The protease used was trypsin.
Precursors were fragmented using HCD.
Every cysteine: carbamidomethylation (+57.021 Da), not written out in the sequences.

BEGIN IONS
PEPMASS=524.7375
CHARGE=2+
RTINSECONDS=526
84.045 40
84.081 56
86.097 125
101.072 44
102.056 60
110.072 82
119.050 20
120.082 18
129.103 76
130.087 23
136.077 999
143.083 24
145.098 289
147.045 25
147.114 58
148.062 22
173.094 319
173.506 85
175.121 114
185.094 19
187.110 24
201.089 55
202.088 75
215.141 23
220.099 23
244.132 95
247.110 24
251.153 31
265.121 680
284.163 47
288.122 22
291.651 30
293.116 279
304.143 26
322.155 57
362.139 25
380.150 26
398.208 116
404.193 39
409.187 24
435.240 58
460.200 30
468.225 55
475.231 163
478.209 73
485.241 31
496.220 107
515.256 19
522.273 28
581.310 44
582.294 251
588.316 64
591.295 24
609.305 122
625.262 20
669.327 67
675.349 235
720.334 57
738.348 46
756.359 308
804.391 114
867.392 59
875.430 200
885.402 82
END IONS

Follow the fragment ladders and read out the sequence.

The precursor ion (m/z 524.7375, charge 2+) has a neutral mass of 1047.460 Da.

From the C-terminus, the y series, with water plus one proton (19.018) as its origin:
y1 148.062: +129.044 = E
y3 398.208: +250.146 = a gap that fits H + L/I (order open)
y4 485.241: +87.033 = S
y5 582.294: +97.053 = P
y6 669.327: +87.033 = S
y7 756.359: +87.032 = S
y8 885.402: +129.043 = E
Gap from the last y ion to MH+: 163.07 = Y

Take a proton (1.007) as the start and read the b series from the N-terminus:
b2 293.116: +292.109 = a gap that fits E + Y (order open)
b3 380.150: +87.034 = S

What the steps support is YESSPS[250.146]E; they leave the rest open.

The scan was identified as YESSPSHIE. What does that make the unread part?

HI weighs 250.143, for the gap of 250.146.
Its calculated mass is 1047.451 Da, and the precursor gives 1047.460.

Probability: 0.99
Peak annotations: y1 at 148.06 | y3 at 398.21 | y4 at 485.24 | y5 at 582.29 | y5^2 at 291.65 | y6 at 669.33 | y7 at 756.36 | y8 at 885.40 | b2 at 293.12 | b3 at 380.15 | y7-18 at 738.35 | y8-18 at 867.39 | b3-18 at 362.14 | a2 at 265.12 | SP internal at 185.09 | HI internal at 251.15 | PSH-18 internal at 304.14 | PSH internal at 322.16 | SPSH internal at 409.19 | PSHI internal at 435.24 | imm(E-18) at 84.05 | imm(L/I) at 86.10 | imm(E) at 102.06 | imm(H) at 110.07 | imm(Y) at 136.08